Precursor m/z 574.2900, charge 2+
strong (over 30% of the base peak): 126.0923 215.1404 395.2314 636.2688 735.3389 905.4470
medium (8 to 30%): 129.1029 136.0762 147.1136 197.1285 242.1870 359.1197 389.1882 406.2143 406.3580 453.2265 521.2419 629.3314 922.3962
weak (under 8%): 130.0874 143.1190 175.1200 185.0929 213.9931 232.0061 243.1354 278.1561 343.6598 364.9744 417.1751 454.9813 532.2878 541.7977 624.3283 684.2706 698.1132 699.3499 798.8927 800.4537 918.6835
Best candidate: ELK[+42.0106]VDDQMK 98%
Calculated monoisotopic mass: 1146.5591 Da
Protein match: Nuclear receptor subfamily 5 group A member 2 (NR5A2, O00482)
Position in protein: 368-376
Organism: Homo sapiens
Ions assigned: 147.1136 [y1 +K]; 278.1561 [y2 +M]; 406.2143 [y3 +Q]; 521.2419 [y4 +D]; 636.2688 [y5 +D]; 735.3389 [y6 +V]; 905.4470 [y7 +K[+42.0106]]; 453.2265 [y7²⁺]; 243.1354 [b2 +EL]; 129.1029 [y1-H2O]; 130.0874 [y1-NH3]; 389.1882 [y3-NH3]; 395.2314 [b3-H2O]; 215.1404 [a2]; 359.1197 [int(DDQ)]; 126.0923 [immonium K(ac)-NH3]; 143.1190 [immonium K(ac)]

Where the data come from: organism=Homo sapiens. Digestion enzyme: trypsin. Ion dissociation was performed by HCD.